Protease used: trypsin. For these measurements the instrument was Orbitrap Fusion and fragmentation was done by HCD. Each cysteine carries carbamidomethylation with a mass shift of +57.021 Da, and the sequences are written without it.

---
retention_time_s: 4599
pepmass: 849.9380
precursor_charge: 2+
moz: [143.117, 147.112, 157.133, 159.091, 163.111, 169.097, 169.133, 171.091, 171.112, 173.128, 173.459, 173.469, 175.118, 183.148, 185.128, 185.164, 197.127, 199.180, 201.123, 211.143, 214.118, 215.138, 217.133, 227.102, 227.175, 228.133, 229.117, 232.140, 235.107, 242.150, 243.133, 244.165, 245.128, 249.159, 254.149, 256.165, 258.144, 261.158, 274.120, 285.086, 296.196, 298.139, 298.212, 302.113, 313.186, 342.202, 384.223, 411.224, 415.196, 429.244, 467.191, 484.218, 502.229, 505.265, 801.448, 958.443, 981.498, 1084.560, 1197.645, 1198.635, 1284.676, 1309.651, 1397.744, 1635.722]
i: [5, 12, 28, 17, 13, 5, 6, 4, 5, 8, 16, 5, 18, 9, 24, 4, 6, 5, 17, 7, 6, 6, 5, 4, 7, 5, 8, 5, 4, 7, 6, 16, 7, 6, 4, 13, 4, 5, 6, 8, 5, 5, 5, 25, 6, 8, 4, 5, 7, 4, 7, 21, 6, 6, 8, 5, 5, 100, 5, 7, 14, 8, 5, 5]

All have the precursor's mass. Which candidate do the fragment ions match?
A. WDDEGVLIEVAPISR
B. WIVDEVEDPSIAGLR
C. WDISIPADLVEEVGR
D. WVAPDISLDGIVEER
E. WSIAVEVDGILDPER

C. Matching the b and y ions to the spectrum gives 3 for A, 1 for B, 9 for C, 1 for D and 2 for E.

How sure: 99%
Explained peaks: y10 = 1084.560 | b2 = 302.113 | b4-H2O = 484.218 | y1 = 175.118 | immonium W = 159.091 | y12 = 1284.676 | y7 = 801.448 | internal LVE = 342.202 | b3 = 415.196 | b4 = 502.229 | a2 = 274.120 | y11 = 1197.645 | y2 = 232.140